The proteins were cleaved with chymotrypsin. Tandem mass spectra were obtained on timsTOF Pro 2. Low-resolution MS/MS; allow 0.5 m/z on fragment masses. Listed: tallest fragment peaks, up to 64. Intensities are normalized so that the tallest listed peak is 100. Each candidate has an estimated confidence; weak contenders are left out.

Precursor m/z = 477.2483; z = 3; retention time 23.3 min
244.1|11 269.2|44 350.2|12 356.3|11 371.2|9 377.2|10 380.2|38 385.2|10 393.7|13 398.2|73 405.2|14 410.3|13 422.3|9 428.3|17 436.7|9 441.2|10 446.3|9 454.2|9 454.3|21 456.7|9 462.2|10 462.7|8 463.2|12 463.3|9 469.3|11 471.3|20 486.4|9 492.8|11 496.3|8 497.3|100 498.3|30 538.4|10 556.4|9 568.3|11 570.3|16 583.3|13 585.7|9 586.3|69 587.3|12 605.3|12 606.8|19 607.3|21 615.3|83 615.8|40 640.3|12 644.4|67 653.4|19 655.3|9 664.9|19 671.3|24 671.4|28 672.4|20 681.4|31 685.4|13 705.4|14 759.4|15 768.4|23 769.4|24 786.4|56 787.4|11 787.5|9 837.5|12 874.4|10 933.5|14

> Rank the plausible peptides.
TVKVQDDFVEIH
Conf.: 0.99
Other contenders: none

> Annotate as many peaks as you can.
y2 at 269.2, y6 2+ at 380.2, b7 2+ at 393.7, y3 at 398.2, b4-H2O at 410.3, b4 at 428.3, y4 at 497.3, y4 13C at 498.3, b5-H2O at 538.4, b5 at 556.4, y10 2+ at 615.3, y5 at 644.4, b6-H2O at 653.4, y11 2+ at 664.9, b6 at 671.4, y6 at 759.4, b7-H2O at 768.4, b7 at 786.4, b7 13C at 787.4, y7 at 874.4, b8 at 933.5